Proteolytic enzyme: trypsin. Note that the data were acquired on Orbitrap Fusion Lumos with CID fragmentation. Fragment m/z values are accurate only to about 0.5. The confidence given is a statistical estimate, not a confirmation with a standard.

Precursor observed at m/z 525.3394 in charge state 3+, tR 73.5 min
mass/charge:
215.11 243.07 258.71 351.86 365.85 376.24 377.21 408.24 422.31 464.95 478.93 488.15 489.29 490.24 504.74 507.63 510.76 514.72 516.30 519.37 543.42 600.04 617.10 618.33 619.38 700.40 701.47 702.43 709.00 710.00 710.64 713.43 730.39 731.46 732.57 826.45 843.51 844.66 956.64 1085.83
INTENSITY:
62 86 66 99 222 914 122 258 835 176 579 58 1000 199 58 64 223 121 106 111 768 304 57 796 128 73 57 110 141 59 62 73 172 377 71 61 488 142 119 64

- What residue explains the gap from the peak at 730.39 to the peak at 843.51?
  The match is leucine or isoleucine (L/I): gap 113.12, residue mass 113.08.

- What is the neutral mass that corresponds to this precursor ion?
  It is 1572.996 Da, since (m/z − 1.00728) × 3 gives that value.

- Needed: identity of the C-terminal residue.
  Arginine (R)

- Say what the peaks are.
  730.39  y6
365.85  y6++
843.51  y7
422.31  y7++
956.64  y8
478.93  y8++
618.33  b3
731.46  b4
700.40  b10++
519.37  precursor-H2O+++
619.38  b3 13C
732.57  b4 13C
844.66  y7 13C

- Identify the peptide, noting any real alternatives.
  [+229.1629]-LFQLLLEITVR (prob. 90%)

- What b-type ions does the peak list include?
  b3, b4 and b10.

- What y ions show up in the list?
  y6, y7 and y8.